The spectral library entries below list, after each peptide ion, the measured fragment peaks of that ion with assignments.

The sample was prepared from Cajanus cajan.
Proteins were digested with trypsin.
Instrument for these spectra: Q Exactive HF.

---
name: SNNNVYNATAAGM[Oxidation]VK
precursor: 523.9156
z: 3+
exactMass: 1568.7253
mz: [136.076, 141.066, 145.097, 147.113, 157.061, 182.129, 183.113, 185.056, 186.123, 200.139, 202.082, 204.134, 210.123, 222.116, 222.148, 229.093, 246.181, 278.113, 283.140, 319.161, 328.160, 386.240, 430.168, 450.237, 457.276, 495.183, 512.209, 521.275, 528.314, 529.236, 592.312, 629.361, 675.274, 692.301, 693.360, 700.399, 719.356, 720.360, 818.427, 819.428]
intensity: [100, 20, 19, 22, 18, 34, 37, 18, 17, 35, 34, 36, 21, 22, 26, 32, 27, 23, 22, 30, 17, 31, 32, 65, 62, 21, 37, 95, 99, 58, 99, 57, 17, 17, 50, 18, 33, 38, 23, 38]
annotation: ["imm(Y)", null, null, "y1", null, null, null, "b2-17", null, null, "b2", null, null, null, null, "int. NN", "y2", "int. YN", null, null, "int. NNV", "y4-64", "b4", "y4", "y5-64", null, "b5-17", "y5", "y6-64", "b5", "y6", "y7-64", "b6-17", "b6", "y7", "y8-64", null, null, null, null]
Confidence: secure, 99%